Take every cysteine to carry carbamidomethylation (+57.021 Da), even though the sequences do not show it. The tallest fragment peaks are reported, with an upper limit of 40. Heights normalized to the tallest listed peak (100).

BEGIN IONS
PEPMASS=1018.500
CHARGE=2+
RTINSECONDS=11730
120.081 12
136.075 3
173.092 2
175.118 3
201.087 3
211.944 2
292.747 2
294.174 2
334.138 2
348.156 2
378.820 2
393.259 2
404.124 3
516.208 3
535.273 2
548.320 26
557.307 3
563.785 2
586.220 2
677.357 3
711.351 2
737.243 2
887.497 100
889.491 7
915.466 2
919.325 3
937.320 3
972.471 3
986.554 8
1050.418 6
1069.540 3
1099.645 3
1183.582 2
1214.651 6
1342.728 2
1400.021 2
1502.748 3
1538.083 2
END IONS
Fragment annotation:
175.118  y1
548.320  y4
677.357  y5
887.497  y7
986.554  y8
1099.645  y9
1342.728  y11
1502.748  y12
201.087  b2
348.156  b3
937.320  b8
1050.418  b9
516.208  b5-H2O
919.325  b8-H2O
173.092  a2
334.138  internal FAD
404.124  internal DCQ
120.081  F immonium
136.075  Y immonium
Best candidate: EAFADCQDLVPLEPYLR
Certainty: fairly high, 90%
Alternatives: none in contention
Mods: only the fixed ones
Monoisotopic mass: 2034.9721 Da
Bond coverage: 10 of 16
Source protein: Mucin-2 (MUC2, Q02817)
Precursor neutral mass: 2034.985 Da

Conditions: Organism(s): Homo sapiens. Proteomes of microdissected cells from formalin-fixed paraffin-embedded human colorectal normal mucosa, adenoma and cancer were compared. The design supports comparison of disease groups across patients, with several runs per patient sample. Sample details: material: colorectal tissue, microdissected cells (FFPE); clinical group: adenoma. The technique used to fragment the peptides was HCD.